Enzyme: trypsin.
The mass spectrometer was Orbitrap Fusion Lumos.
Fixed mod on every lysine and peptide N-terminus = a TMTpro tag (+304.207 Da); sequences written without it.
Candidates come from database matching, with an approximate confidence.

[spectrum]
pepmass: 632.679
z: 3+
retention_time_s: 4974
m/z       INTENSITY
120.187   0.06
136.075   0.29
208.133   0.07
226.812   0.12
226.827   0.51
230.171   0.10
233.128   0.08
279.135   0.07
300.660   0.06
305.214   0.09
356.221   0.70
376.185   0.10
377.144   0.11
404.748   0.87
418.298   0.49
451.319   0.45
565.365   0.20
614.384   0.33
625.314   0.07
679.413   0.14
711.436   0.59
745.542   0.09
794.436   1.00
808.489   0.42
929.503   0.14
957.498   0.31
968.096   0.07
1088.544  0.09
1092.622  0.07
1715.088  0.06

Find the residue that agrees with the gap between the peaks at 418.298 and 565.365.
Subtraction gives 147.067, which matches the residue mass of phenylalanine (F) (147.068).

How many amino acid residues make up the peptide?
A total of 10 residues.

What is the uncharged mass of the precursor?
M = (m/z − 1.00728) × 3 = 1895.015 Da.

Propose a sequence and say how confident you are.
{"LFNDYMPPYK": "99%"}

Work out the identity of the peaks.
imm(Y) (136.08), intact tag (305.21), y3++ (356.22), FND internal (377.14), y4++ (404.75), b1 (418.30), y1 (451.32), b2 (565.37), y2 (614.38), b3 (679.41), y3 (711.44), b4 (794.44), y4 (808.49), a5 (929.50), b5 (957.50), b6 (1088.54)

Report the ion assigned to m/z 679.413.
The annotation at m/z 679.413 is b3, which stands for the first 3 residues (LFN), charge 1+.

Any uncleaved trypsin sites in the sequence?
Count: 0.

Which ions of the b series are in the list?
b1, b2, b3, b4, b5 and b6.

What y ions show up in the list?
y1, y2, y3 and y4.